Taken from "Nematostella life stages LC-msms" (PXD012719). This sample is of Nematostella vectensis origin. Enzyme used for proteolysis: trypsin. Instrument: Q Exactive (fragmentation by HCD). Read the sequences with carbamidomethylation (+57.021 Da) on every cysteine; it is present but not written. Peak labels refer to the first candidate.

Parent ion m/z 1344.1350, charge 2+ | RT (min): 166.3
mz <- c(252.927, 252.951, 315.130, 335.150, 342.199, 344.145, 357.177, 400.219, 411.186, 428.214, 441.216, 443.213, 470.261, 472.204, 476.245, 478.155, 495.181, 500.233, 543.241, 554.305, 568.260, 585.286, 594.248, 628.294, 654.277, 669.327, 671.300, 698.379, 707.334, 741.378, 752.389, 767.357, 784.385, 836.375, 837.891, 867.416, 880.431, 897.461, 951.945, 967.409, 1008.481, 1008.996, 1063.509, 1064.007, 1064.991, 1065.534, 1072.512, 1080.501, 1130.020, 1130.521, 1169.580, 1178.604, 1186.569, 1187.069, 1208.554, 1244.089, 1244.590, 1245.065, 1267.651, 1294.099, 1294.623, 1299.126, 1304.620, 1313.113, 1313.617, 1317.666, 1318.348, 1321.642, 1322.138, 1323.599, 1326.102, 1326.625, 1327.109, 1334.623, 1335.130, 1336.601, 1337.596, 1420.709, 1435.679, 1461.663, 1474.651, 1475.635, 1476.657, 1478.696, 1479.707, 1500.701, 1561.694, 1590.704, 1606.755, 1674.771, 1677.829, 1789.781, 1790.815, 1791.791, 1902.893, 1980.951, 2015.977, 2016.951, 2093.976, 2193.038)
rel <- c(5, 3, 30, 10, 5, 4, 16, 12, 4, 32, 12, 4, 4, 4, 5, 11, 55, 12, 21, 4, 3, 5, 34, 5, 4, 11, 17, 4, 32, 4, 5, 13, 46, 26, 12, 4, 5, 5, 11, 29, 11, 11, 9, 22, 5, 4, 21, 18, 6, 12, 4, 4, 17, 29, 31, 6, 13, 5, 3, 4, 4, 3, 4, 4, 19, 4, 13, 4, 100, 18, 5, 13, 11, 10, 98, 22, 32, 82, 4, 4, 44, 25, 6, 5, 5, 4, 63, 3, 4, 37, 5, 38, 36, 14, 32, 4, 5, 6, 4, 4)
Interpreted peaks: none made
Peptide call: unidentified
Measured neutral mass: 2686.255 Da